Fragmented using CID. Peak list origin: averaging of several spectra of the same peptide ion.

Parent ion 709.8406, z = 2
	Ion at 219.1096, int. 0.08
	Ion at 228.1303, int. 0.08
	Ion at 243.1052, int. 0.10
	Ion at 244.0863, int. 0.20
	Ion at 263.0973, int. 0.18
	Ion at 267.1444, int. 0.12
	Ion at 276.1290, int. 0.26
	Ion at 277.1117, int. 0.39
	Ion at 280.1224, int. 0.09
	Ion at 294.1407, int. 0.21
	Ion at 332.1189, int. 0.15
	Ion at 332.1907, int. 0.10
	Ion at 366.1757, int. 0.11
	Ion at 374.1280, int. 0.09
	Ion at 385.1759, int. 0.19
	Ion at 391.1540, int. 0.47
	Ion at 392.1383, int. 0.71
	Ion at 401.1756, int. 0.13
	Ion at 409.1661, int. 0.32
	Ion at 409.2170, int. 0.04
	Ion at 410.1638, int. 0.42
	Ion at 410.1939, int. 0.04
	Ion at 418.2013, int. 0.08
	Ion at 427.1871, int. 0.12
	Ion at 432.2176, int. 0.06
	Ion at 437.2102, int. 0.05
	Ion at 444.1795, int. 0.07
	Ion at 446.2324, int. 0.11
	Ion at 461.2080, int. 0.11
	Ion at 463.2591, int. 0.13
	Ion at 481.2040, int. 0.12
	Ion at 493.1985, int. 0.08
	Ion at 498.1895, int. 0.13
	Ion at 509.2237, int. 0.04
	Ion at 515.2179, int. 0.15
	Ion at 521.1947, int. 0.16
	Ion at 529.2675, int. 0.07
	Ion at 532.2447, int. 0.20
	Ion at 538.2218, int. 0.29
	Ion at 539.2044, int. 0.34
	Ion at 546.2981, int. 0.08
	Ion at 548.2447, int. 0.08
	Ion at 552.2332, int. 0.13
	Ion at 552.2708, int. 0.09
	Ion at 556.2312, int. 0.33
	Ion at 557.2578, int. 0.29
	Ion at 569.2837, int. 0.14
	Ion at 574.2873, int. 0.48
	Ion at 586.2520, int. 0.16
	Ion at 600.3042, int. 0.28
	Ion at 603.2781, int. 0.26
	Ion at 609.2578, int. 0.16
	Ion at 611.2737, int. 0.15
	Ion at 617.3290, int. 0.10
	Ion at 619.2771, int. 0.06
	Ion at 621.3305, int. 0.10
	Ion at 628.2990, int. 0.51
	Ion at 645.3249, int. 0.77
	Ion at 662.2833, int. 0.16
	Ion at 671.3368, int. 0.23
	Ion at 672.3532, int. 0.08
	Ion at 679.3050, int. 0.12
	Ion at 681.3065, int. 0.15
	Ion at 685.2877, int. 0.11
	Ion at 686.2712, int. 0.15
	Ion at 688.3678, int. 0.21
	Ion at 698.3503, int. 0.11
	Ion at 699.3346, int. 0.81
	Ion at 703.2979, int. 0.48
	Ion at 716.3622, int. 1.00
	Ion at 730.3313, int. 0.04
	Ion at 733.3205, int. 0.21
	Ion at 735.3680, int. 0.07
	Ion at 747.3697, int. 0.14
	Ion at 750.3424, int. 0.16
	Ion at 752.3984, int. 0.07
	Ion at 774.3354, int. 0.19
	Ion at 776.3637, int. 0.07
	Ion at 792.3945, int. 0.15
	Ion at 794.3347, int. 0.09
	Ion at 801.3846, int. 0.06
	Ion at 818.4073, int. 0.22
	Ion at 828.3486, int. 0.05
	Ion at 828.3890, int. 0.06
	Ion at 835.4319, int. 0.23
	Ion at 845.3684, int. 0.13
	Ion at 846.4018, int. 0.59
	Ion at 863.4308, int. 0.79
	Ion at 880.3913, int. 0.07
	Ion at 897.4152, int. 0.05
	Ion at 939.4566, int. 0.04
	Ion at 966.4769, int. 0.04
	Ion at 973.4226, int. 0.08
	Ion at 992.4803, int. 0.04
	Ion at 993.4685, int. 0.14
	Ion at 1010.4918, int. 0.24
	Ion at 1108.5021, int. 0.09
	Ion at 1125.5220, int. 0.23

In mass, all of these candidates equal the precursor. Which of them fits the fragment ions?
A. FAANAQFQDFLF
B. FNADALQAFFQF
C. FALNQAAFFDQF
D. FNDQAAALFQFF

C. Matched ions (b and y): 4 for A, 2 for B, 16 for C and 0 for D.

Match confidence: high, 99%
Assigned peaks:
219.1096 → b2
228.1303 → internal-LN
243.1052 → internal-NQ
244.0863 → internal-DQ
263.0973 → internal-FD
276.1290 → y2-H2O
277.1117 → y2-NH3
294.1407 → y2
332.1907 → b3
366.1757 → internal-AFF
385.1759 → internal-NQAA
391.1540 → y3-H2O
392.1383 → y3-NH3
409.1661 → y3
410.1638 → internal-FFD
418.2013 → internal-QAAF
437.2102 → internal-AAFF
446.2324 → b4
481.2040 → internal-AFFD
538.2218 → y4-H2O
539.2044 → y4-NH3
546.2981 → a5
556.2312 → y4
557.2578 → b5-NH3
574.2873 → b5
617.3290 → a6
628.2990 → b6-NH3
645.3249 → b6
685.2877 → y5-H2O
686.2712 → y5-NH3
688.3678 → a7
698.3503 → b7-H2O
699.3346 → b7-NH3
703.2979 → y5
716.3622 → b7
774.3354 → y6
828.3486 → y7-NH3
835.4319 → a8
845.3684 → y7
846.4018 → b8-NH3
863.4308 → b8
973.4226 → y8
992.4803 → b9-H2O
993.4685 → b9-NH3
1010.4918 → b9
1108.5021 → b10-NH3
1125.5220 → b10